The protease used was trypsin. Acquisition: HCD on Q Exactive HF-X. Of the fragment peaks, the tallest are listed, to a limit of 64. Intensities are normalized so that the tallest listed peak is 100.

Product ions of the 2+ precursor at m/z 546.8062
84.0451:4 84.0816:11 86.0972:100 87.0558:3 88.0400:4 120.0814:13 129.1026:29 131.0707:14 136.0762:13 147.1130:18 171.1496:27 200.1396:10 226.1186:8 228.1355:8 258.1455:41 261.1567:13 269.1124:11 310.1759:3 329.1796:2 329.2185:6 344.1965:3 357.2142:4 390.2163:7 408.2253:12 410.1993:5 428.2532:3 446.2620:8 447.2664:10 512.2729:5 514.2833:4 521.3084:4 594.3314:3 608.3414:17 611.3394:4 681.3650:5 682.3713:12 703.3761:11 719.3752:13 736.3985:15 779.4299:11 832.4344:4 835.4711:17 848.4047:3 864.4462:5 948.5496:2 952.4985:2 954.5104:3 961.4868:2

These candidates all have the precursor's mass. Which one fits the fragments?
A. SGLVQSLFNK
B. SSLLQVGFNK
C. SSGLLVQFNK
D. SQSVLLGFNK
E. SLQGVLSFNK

Answer: A, SGLVQSLFNK. Matched b and y ions by option: 10 for A, 3 for B, 3 for C, 3 for D and 5 for E.

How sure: 99%
Peak identities: 86.10 [immonium L/I] | 258.15 [b3] | 129.10 [y1-H2O] | 147.11 [y1] | 835.47 [y7] | 608.34 [y5] | 736.40 [y6] | 120.08 [immonium F] | 719.38 [y6-NH3] | 261.16 [y2] | 408.23 [y3] | 84.08 [immonium K-NH3] | 200.14 [int(VQ-CO)] | 228.14 [int(VQ)] | 390.22 [y3-H2O] | 329.22 [a4] | 84.05 [immonium Q-NH3] | 521.31 [y4] | 357.21 [b4] | 87.06 [immonium N] | 428.25 [int(LVQS)] | 948.55 [y8]